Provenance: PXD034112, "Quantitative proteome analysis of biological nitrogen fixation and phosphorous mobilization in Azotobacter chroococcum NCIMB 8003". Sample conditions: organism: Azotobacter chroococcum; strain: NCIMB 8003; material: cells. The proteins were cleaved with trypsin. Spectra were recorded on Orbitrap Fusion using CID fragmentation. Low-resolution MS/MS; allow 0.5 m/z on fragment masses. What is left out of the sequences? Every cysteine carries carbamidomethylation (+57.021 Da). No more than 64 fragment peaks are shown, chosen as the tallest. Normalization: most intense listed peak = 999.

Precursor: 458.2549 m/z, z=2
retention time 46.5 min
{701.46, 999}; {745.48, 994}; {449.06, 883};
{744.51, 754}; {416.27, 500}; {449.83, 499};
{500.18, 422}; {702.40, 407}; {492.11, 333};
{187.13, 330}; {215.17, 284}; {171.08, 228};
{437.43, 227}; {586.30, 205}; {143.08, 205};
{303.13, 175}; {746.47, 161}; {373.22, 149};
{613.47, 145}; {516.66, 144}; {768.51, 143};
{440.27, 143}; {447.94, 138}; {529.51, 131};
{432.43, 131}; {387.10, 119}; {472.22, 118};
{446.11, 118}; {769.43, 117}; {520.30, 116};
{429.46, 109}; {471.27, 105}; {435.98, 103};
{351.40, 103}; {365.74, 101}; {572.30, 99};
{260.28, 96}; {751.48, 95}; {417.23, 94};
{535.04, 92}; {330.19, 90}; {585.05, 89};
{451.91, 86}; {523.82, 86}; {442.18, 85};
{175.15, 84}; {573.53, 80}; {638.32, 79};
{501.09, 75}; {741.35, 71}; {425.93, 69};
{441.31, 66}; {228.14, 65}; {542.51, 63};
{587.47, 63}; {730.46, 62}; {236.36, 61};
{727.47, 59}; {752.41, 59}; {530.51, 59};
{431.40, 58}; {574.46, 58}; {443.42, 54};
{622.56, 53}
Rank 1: DVDGLLQR
Confidence in the match: low
Competing matches: DVDGILQR [low]
The sequence fits with Ile and with Leu.
Observed mass: 914.495 Da
Peak identities, taking the likeliest candidate: y1 at 175.15 | a2 at 187.13 | b2 at 215.17 | y2 at 303.13 | b3 at 330.19 | y6^2 at 351.40 | b4 at 387.10 | y3 at 416.27 | y3 M+1 at 417.23 | parent-H2O^2 at 449.06 | b5 at 500.18 | b5 M+1 at 501.09 | y4 at 529.51 | y4 M+1 at 530.51 | y5 at 586.30 | y5 M+1 at 587.47 | b6 at 613.47 | y6 at 701.46 | y6 M+1 at 702.40 | b7 at 741.35